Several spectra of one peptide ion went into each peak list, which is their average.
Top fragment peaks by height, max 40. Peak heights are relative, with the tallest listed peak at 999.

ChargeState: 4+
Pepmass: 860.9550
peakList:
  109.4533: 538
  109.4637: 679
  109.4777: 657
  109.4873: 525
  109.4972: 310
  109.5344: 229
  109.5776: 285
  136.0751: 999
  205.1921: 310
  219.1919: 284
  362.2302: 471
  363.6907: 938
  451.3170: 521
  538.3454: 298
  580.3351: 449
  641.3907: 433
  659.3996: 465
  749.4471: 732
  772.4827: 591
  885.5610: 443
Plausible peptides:
1) (itraq8)-GPLSLISQSQNLYQSTFSYC(cam)LPNSK(itraq8) - highly likely, 90%
PTMs: an iTRAQ 8-plex tag on the N-terminus, carbamidomethylation on C20 and an iTRAQ 8-plex tag on K25
Theoretical neutral mass: 3439.7907 Da
Bond coverage: 7 of 24
Order taken from the database: P2-S4, S7-L21, P22-N23
Marked peaks:
immonium Y: 136.0751
y4: 749.4471
b5: 772.4827
y1: 451.3170
b1: 362.2302
b4: 659.3996
b6: 885.5610
b4-18: 641.3907
y2: 538.3454

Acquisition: The sample was taken from Arabidopsis thaliana. Fragmentation was carried out by HCD.